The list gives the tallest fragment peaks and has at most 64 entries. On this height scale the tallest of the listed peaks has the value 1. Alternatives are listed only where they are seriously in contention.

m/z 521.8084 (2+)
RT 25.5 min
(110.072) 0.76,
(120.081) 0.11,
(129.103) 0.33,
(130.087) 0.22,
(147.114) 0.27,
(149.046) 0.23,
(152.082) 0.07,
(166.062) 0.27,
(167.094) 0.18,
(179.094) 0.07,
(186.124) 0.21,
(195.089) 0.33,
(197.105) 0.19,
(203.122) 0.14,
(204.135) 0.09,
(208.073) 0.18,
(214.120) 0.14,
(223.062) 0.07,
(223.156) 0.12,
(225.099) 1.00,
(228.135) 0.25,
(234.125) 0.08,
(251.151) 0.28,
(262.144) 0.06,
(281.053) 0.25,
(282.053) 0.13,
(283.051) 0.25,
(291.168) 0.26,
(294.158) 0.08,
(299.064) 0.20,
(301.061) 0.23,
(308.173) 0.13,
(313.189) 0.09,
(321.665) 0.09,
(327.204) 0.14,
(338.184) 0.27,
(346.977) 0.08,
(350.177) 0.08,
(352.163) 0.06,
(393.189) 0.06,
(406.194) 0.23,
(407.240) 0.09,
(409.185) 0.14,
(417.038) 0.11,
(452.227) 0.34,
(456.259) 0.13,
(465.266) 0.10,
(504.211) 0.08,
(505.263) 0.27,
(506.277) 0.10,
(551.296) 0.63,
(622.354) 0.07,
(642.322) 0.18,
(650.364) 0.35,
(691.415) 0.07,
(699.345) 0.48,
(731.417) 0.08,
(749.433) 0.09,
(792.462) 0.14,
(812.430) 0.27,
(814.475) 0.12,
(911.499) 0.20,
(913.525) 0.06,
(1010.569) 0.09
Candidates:
  IHTAAIAAFK - 0.99
Mass error: +4.9 ppm
Matched intensity: 23%
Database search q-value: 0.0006
Organism: Saccharomyces cerevisiae
Neutral mass: 1041.602 Da
Order not fixed by the main ion series: A4-A8
Ion assignments:
m/z 110.072: imm H
m/z 120.081: imm F
m/z 129.103: y(1)-H2O+
m/z 130.087: y(1)-NH3+
m/z 147.114: y(1)+
m/z 223.156: a(2)+
m/z 251.151: b(2)+
m/z 327.204: int AAIA
m/z 456.259: y(9)-H2O++
m/z 465.266: y(9)++
m/z 691.415: y(7)+
m/z 731.417: b(8)-H2O+
m/z 749.433: b(8)+
m/z 792.462: y(8)+

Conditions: Sample: Saccharomyces cerevisiae. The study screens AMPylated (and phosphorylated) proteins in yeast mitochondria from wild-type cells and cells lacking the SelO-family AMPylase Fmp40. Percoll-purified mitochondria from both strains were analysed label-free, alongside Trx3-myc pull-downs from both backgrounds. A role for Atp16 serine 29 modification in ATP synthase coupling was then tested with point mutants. Sample details: material: mitochondria; genotype: wild type; method: Orbitrap Exploris 480, DDA positive mode. Digestion was done with trypsin. The technique used to fragment the peptides was HCD.